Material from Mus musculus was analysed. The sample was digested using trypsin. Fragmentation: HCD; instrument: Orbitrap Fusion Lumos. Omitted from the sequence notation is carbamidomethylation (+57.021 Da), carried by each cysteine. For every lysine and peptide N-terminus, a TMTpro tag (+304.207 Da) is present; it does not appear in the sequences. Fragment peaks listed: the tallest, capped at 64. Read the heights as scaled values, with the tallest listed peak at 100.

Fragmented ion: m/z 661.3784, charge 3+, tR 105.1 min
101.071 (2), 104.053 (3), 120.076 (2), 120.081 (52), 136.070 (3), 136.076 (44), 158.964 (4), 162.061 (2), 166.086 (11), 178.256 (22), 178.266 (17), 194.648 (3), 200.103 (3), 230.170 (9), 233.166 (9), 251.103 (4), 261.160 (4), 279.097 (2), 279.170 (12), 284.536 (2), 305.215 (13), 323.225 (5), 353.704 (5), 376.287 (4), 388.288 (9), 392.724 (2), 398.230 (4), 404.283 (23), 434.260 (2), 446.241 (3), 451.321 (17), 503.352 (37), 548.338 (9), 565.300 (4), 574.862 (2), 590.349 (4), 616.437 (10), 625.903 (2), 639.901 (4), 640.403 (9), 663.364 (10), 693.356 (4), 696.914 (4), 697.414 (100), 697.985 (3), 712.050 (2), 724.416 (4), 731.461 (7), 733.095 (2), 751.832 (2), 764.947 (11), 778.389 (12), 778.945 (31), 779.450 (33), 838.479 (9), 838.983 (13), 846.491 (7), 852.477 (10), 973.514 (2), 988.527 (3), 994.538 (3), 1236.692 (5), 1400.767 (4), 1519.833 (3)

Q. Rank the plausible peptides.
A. VVLDDKDYFLF
Conf.: secure

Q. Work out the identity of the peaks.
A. 697.41 b7++; 120.08 imm(F); 136.08 imm(Y); 503.35 b2; 779.45 b8++ 13C; 778.95 b8++; 404.28 b1; 305.22 cleaved tag; 778.39 int DDKD; 279.17 y2; 166.09 y1; 663.36 int DDK; 616.44 b3; 852.48 b9++; 548.34 int DK; 846.49 b5; 731.46 b4; 261.16 y2-H2O; 251.10 int DY-CO; 376.29 a1; 639.90 b6++; 279.10 int DY

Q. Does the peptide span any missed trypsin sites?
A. Total missed: 1 (after K6).

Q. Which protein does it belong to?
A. 10 kDa heat shock protein, mitochondrial (Hspe1, Q64433), residues 81 to 91; it is shared, with other genes numbering 1.

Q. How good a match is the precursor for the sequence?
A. Error +3.8 ppm vs. calculated m/z 661.3759.